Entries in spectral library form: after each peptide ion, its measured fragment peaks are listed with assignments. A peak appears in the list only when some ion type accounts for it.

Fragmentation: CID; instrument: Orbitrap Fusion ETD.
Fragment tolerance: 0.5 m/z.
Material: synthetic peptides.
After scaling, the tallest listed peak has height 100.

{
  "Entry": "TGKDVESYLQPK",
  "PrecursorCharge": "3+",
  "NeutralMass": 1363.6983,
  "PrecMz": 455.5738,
  "Mz": [244.2, 315.8, 359.2, 368.4, 372.3, 402.2, 440.7, 449.6, 485.3, 486.3, 561.5, 630.3, 632.6, 648.3, 649.4, 717.4, 735.4, 736.4],
  "relInt": [8, 18, 11, 18, 6, 4, 14, 100, 28, 8, 8, 14, 11, 10, 4, 10, 17, 6],
  "annotation": ["y2", "b6 2+", "b7 2+ or y6-H2O 2+", "y6 2+", "y3", "b4", "b8 2+", "precursor-H2O 3+", "y4", "y4 isotope", "b10 2+", "b6", "y11 2+", "y5", "y5 isotope", "b7 or y6-H2O", "y6", "y6 isotope"]
}
Est. probability: 0.99

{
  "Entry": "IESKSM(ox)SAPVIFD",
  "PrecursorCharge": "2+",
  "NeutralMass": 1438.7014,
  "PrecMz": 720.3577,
  "Mz": [281.2, 394.2, 580.4, 590.3, 591.4, 654.0, 661.4, 664.1, 692.2, 693.0, 711.1, 779.4, 832.4, 850.4, 851.4, 1046.5, 1047.5, 1159.5, 1160.6, 1197.5],
  "relInt": [21, 10, 20, 58, 14, 43, 9, 10, 22, 12, 100, 7, 6, 63, 19, 37, 15, 55, 26, 9],
  "annotation": ["y2", "y3", "b11 2+", "y5", "y5 isotope", "b12 2+", "y6", "y12 2+", "b6", "b6 isotope", "precursor-H2O 2+", "b7", "b8-H2O", "b8", "b8 isotope", "b10", "b10 isotope", "b11", "b11 isotope", "y11"]
}
Est. probability: 0.99

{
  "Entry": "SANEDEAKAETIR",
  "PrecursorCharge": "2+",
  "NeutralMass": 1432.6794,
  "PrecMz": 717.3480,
  "Mz": [359.2, 389.3, 516.9, 518.3, 571.3, 572.4, 581.5, 589.3, 590.3, 628.3, 638.4, 646.3, 708.1, 788.5, 789.4, 899.5, 916.4, 917.5, 918.5, 1032.5, 1033.5, 1045.4, 1161.5],
  "relInt": [5, 13, 16, 20, 7, 9, 12, 53, 14, 10, 55, 7, 100, 33, 9, 7, 8, 30, 7, 25, 11, 10, 8],
  "annotation": ["y6 2+", "y3", "y9 2+", "y4", "y5-H2O", "y10-H2O 2+ or y5-NH3", "y10 2+", "y5", "y5 isotope", "b6-H2O", "y11 2+", "b6", "precursor-H2O 2+", "y7", "y7 isotope", "y8-H2O", "b9", "y8", "y8 isotope", "y9", "y9 isotope", "b10", "y10"]
}
Est. probability: 0.99

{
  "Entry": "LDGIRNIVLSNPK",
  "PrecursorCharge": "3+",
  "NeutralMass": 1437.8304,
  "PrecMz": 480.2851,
  "Mz": [201.1, 229.1, 329.3, 383.0, 391.9, 432.5, 441.3, 445.2, 446.2, 497.8, 520.8, 558.4, 559.3, 606.1, 657.4, 658.4, 663.5, 669.4, 782.5, 881.6],
  "relInt": [6, 15, 8, 13, 39, 24, 42, 21, 6, 6, 5, 100, 26, 91, 34, 10, 42, 8, 10, 5],
  "annotation": ["a2", "b2", "y6 2+", "b7-H2O 2+", "b7 2+", "b8-H2O 2+", "b8 2+", "y4", "y4 isotope", "b9 2+", "y9 2+", "y5", "y5 isotope", "y11 2+", "y6", "y6 isotope", "y12 2+", "b6", "b7", "b8"]
}
Est. probability: 0.99